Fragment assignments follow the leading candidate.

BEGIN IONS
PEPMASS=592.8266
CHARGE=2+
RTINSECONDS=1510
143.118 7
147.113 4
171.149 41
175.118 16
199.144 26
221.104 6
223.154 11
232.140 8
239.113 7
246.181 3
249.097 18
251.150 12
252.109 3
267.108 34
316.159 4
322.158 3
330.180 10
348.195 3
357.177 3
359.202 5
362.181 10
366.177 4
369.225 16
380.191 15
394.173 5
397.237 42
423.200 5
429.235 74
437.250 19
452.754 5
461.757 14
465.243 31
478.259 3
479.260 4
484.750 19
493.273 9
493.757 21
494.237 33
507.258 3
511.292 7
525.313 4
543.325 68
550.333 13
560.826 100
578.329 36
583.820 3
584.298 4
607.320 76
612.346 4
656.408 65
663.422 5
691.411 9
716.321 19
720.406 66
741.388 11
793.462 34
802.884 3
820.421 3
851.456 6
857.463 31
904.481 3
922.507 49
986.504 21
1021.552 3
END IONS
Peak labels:
m/z 175.118: y1+
m/z 423.200: y3+
m/z 494.237: y4+
m/z 607.320: y5+
m/z 720.406: y6+
m/z 857.463: y7+
m/z 429.235: y7++
m/z 986.504: y8+
m/z 493.757: y8++
m/z 199.144: b2+
m/z 465.243: b4+
m/z 578.329: b5+
m/z 691.411: b6+
m/z 359.202: y3-CH4SO+
m/z 543.325: y5-CH4SO+
m/z 656.408: y6-CH4SO+
m/z 793.462: y7-CH4SO+
m/z 397.237: y7-CH4SO++
m/z 922.507: y8-CH4SO+
m/z 461.757: y8-CH4SO++
m/z 484.750: y8-H2O++
m/z 171.149: a2+
m/z 437.250: a4+
m/z 550.333: a5+
m/z 560.826: parent-CH4SO++
m/z 583.820: parent-H2O++
m/z 223.154: int. HL-CO
m/z 239.113: int. EH-CO
m/z 249.097: int. EH-H2O
m/z 251.150: int. HL
m/z 267.108: int. EH
m/z 362.181: int. EHL-H2O
m/z 366.177: int. VEH
m/z 380.191: int. EHL
m/z 479.260: int. VEHL
m/z 493.273: int. EHLI
Plausible peptides: {"VVEHLIATM[Oxidation]R": "99%"}
Chemical formula: C51H89N15O15S; Calculated monoisotopic mass: 1183.6383 Da; Error: +0.3 ppm; Explained intensity: 87%; Backbone bonds with an ion: 7 of 9; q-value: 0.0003

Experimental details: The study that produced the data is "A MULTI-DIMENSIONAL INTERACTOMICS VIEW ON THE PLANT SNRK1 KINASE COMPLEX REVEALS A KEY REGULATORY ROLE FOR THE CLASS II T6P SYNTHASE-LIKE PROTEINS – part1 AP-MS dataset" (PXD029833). Taxonomy: Arabidopsis thaliana. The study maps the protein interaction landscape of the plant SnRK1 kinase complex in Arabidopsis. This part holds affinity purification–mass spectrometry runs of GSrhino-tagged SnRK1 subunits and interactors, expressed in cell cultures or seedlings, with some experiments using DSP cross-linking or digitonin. The peptides result from digestion with trypsin.